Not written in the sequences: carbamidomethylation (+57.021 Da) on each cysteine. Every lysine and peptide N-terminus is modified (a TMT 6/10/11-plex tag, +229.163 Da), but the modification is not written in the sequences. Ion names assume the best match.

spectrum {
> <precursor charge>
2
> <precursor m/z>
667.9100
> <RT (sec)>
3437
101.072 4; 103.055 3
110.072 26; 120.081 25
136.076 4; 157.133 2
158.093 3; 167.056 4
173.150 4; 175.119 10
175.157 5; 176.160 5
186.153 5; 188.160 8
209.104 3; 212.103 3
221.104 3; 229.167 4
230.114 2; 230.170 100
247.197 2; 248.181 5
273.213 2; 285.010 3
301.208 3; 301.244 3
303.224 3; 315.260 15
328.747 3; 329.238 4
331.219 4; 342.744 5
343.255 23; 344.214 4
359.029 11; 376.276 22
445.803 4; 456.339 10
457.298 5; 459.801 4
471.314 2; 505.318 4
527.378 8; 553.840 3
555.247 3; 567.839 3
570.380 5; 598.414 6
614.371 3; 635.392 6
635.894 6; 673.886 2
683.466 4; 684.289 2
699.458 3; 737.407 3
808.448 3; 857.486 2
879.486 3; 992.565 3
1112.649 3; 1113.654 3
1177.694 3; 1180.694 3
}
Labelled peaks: y1 +K at 376.28 | y2 +E at 505.32 | y4 +TM at 737.41 | y5 +A at 808.45 | y6 +A at 879.49 | y7 +L at 992.57 | b1 +L at 343.26 | b2 +L at 456.34 | b3 +A at 527.38 | b4 +A at 598.41 | b5 +T at 699.46 | a1 at 315.26 | intact tag at 230.17
Best match: LLAATMEK, probability 99%
Modifications: only the fixed ones
Formula: C54[13C]8H109N11[15N]2O16S
Calculated monoisotopic mass: 1333.8045 Da
Precursor error: +0.7 ppm
Bond coverage: 7 of 7
Protein's organism: Mus musculus
Measured neutral mass: 1333.805 Da
Residues whose order the peaks leave open: none

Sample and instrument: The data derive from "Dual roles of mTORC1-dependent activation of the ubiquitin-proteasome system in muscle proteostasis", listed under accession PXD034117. Source species: Mus musculus. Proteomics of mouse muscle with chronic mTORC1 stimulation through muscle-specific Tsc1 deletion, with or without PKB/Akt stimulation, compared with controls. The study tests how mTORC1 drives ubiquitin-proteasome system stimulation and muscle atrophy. Experimental condition: material: skeletal muscle. Digestion: trypsin. The spectra were recorded on Q Exactive HF.